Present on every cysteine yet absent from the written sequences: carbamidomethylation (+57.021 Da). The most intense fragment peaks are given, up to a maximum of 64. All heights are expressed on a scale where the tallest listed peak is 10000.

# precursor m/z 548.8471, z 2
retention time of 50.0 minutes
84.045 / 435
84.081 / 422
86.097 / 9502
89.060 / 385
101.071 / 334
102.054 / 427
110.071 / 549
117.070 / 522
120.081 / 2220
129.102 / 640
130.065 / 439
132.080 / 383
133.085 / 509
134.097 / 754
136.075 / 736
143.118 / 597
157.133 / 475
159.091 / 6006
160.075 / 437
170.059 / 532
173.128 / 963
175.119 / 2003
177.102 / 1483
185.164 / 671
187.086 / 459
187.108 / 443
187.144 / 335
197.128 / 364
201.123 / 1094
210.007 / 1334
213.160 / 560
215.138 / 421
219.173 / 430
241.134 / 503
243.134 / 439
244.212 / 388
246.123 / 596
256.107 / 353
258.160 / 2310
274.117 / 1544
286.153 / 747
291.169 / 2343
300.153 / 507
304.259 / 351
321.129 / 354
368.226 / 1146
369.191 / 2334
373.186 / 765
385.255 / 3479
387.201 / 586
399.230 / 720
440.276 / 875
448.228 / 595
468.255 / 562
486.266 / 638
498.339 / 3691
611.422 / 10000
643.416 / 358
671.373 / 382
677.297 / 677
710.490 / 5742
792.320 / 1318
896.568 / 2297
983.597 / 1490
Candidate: ISWVLIPLR, 99%
PTMs: none
Formula: C54H89N13O11
Matched intensity: 71%
Bonds covered: 7 of 8
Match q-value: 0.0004
Organism: Toxoplasma gondii
Residues the ladder does not order: P7-L8
Ions assigned:
86.097,Imm-L/I
159.091,Imm-W
173.128,a2
175.119,y1
185.164,int. VL-CO
201.123,b2
213.160,int. VL
246.123,int. SW-CO
256.107,int. SW-H2O
258.160,int. WV-CO
274.117,int. SW
286.153,int. WV
368.226,y3-NH3
369.191,b3-H2O
373.186,int. SWV
385.255,y3
387.201,b3
440.276,y7-NH3^2+
468.255,b4-H2O
486.266,b4
498.339,y4
611.422,y5
710.490,y6
896.568,y7
983.597,y8

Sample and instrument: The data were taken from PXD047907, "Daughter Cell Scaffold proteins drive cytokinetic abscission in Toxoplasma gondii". The sample analysed here came from Toxoplasma gondii GT1. Tachyzoite lysates immunoprecipitated with anti-HA (Protein A beads); inputs urea/trypsin digested, IPs digested with iST kit (Trypsin/LysC); nanoLC C18 90 min gradient on Q Exactive HF, DDA top20 HCD. Recorded for this sample: material: tachyzoites. Digestion was done with trypsin.